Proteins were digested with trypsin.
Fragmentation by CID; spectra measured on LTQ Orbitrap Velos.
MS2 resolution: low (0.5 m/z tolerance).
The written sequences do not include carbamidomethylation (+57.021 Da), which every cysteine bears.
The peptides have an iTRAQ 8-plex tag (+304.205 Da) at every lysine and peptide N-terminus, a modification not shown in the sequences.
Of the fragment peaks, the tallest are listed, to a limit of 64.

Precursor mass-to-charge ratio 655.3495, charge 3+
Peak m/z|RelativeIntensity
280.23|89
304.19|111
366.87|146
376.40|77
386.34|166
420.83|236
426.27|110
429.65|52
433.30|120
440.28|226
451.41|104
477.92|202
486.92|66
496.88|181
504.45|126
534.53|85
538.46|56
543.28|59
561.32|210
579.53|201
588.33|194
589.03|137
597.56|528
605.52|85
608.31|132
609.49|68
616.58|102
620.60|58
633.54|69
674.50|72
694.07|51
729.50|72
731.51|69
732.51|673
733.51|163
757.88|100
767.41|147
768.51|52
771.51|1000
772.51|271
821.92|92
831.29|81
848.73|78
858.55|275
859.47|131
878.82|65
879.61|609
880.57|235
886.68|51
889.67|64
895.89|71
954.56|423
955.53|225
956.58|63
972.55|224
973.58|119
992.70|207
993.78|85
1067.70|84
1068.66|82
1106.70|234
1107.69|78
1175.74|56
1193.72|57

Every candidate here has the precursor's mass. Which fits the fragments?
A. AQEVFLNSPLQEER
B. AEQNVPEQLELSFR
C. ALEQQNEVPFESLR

Best fit: A

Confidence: very strong, 99%
What each peak is:
304.19	y2
376.40	b1
386.34	y6++
420.83	y7-H2O++
433.30	y3
477.92	y8-H2O++
486.92	y8++
504.45	b2
534.53	y9-H2O++
561.32	y4
597.56	b8++
605.52	a3
633.54	b3
674.50	y5
732.51	b4
733.51	b4 M+1
771.51	y6
772.51	y6 M+1
831.29	b12++
858.55	y7
859.47	y7 M+1
879.61	b5
880.57	b5 M+1
886.68	b13-H2O++
972.55	y8
973.58	y8 M+1
992.70	b6
993.78	b6 M+1
1106.70	b7
1107.69	b7 M+1
1175.74	b8-H2O
1193.72	b8